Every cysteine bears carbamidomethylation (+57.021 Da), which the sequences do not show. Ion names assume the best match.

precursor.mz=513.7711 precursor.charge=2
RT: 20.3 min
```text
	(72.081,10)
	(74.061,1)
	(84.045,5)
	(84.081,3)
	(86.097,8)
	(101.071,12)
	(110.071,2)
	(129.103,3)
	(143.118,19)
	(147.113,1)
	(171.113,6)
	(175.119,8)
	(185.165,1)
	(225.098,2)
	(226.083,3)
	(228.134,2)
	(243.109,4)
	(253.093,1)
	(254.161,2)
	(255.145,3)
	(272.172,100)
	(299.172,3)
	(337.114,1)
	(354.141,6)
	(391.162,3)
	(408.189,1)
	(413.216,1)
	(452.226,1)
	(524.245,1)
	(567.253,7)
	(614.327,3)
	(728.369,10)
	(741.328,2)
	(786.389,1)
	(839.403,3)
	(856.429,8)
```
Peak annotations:
y1	175.119
y2	272.172
y5	614.327
y6	728.369
y7	856.429
b2	171.113
b3	299.172
b4	413.216
y2-H2O	254.161
y2-NH3	255.145
y7-NH3	839.403
b5-NH3	524.245
a2	143.118
internal VQ	228.134
internal QN	243.109
imm V	72.081
imm Q-NH3	84.045
imm Q	101.071
ID: AVQNQVDPR - 99%
Precursor mass error: +2.2 ppm; Explained intensity: 81%; Backbone bonds with an ion: 5 of 8; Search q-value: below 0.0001; Precursor neutral mass: 1025.528 Da; Order not fixed by the main ion series: A1-V2, Q5-D7

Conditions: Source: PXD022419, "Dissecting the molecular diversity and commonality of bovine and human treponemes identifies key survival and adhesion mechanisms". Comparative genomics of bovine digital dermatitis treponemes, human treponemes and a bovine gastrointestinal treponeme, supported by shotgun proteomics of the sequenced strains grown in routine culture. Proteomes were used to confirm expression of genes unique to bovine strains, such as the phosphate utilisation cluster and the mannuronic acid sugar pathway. Recorded for this sample: organism: Treponema phagedenis; material: cell pellet. The protease used was trypsin. Measurements were performed with Q Exactive as the instrument.